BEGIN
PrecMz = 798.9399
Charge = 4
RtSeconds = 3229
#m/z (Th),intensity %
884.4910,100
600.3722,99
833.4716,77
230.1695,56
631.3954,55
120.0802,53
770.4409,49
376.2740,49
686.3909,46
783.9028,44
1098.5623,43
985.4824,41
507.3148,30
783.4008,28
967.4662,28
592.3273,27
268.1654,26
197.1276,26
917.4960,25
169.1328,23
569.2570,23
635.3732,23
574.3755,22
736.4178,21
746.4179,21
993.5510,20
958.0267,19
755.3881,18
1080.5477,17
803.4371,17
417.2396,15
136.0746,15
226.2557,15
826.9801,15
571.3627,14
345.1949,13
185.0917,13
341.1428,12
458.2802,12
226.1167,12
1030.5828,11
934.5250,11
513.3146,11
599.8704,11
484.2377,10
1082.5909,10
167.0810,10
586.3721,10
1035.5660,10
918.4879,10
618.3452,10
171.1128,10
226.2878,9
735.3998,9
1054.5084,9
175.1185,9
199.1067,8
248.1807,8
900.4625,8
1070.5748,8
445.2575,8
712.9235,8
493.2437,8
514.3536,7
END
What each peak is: {"376.27": "y_1", "507.31": "y_2", "635.37": "y_3", "736.42": "y_4", "833.47": "y_5", "417.24": "y_5(2+)", "934.53": "y_6", "345.19": "b_1", "458.28": "b_2", "571.36": "b_3", "686.39": "b_4", "600.37": "b_7(2+)", "712.92": "b_9(2+)", "770.44": "b_10(2+)", "826.98": "b_11(2+)", "884.49": "b_12(2+)", "958.03": "b_13(2+)", "993.55": "b_14(2+)", "618.35": "y_3-NH3", "917.50": "y_6-NH3", "1035.57": "b_15-NH3(2+)", "171.11": "TP-CO internal", "199.11": "TP internal", "226.12": "PQ internal", "341.14": "PQD internal", "514.35": "GVK(tmt) internal", "569.26": "PQDID internal", "120.08": "imm F", "230.17": "intact tag"}
Match: (tmt)-DLLN(deam)GVK(tmt)PQDIDFATTATPTQMK(tmt)
Estimated confidence: 99%
Calculated monoisotopic mass: 3191.7357 Da
Error: -1.6 ppm
Matched intensity: 57%
Bond coverage: 17 of 22
Organism: Homo sapiens
Order taken from the database: G5-K7, P8-Q9, T15-A17

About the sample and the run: The origin of the sample is Homo sapiens. The sample: strain: SaOS-2; material: osteosarcoma cells; tmt mix: MST4 overexpression and empty vector control, three replicates each. The proteins underwent trypsin digestion. Instrument: Orbitrap Fusion; fragmentation: HCD.